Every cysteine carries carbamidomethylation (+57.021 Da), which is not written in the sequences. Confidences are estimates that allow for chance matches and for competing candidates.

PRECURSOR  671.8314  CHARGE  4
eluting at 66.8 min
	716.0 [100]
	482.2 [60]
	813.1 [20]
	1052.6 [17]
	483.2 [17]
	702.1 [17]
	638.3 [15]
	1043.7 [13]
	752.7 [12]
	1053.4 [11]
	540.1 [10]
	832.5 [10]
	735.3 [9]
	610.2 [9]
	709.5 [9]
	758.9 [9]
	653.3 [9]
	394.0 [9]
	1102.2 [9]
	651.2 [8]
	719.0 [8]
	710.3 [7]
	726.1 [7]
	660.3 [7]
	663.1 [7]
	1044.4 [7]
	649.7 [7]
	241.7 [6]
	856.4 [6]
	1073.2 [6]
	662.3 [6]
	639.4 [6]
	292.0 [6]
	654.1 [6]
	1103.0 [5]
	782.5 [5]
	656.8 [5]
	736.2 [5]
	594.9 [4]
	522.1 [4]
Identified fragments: y_4 (482.2), y_4^2 (241.7), y_6 (638.3), y_7 (709.5), y_8 (856.4), y_18^3 (649.7), y_20^2 (1073.2), y_20^3 (716.0), y_21^3 (758.9), y_22^3 (813.1), b_4 (540.1), b_16^3 (610.2), b_19^2 (1052.6), b_19^3 (702.1), b_20^2 (1102.2), b_20^3 (735.3), b_4-H2O (522.1), b_19-H2O^2 (1043.7), y_4 M+1 (483.2), y_6 M+1 (639.4)
Top hit: CSYQ(deam)PTMEGVHTVHVTFAGVPIPR (fair, 80%)
Neutral mass: 2683.296 Da

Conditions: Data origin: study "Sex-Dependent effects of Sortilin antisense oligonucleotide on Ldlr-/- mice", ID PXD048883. The analysed material came from Mus musculus. Sample details: material: aortic arch; genotype: Ldlr knockout; medium: high-fat diet; time: 15 weeks of treatment; treatment: control antisense oligonucleotide (ASO-CT). Proteins were digested with trypsin. Note that the data were acquired on Orbitrap Fusion Lumos with CID fragmentation. The fragment scans are low resolution (about ±0.5 m/z).